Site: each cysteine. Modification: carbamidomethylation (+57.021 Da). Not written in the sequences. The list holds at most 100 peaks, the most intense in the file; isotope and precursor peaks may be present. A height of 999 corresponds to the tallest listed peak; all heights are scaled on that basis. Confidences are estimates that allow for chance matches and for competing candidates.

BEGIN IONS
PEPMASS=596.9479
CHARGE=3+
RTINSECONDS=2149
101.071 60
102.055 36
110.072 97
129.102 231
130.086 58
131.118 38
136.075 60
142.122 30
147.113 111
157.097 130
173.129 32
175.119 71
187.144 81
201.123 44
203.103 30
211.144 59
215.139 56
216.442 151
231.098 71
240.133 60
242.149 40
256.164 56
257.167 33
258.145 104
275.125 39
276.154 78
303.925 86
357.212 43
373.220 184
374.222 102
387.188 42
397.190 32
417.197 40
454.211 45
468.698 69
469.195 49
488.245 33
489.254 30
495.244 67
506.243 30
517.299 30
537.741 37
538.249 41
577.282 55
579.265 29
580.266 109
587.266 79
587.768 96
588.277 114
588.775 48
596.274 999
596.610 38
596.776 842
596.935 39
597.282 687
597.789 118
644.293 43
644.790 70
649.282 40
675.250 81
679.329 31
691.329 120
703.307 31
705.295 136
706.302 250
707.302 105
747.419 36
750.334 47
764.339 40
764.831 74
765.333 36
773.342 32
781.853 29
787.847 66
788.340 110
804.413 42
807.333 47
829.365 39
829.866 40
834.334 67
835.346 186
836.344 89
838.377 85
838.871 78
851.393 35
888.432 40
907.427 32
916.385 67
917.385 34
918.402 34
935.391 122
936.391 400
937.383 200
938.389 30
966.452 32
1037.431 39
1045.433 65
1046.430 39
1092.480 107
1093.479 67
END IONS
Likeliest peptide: ITGTEHLTESENDNTK
ID confidence: 0.99
Modified residues: none | Molecular formula: C72H117N21O32 | Calculated monoisotopic mass: 1787.8174 Da | Error: +2.5 ppm | Bonds covered: 7 of 15 | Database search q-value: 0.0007 | Taxon: Mus musculus
Labelled peaks: 147.11 [y1]; 807.33 [y7]; 936.39 [y8]; 468.70 [y8 2+]; 1037.43 [y9]; 644.29 [y11 2+]; 787.85 [y14 2+]; 838.38 [y15 2+]; 215.14 [b2]; 129.10 [y1-H2O]; 130.09 [y1-NH3]; 750.33 [y13-H2O 2+]; 829.37 [y15-H2O 2+]; 187.14 [a2]; 102.06 [E immonium]; 110.07 [H immonium]; 829.87 [y15-H2O 2+ isotope]; 838.87 [y15 2+ isotope]

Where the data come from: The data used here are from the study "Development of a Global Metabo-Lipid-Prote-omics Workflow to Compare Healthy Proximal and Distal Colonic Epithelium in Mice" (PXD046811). The specimen is from Mus musculus. Sample conditions: genotype: wild type; health: healthy. Protein cleavage by trypsin. Note that the data were acquired on Q Exactive HF-X with HCD fragmentation.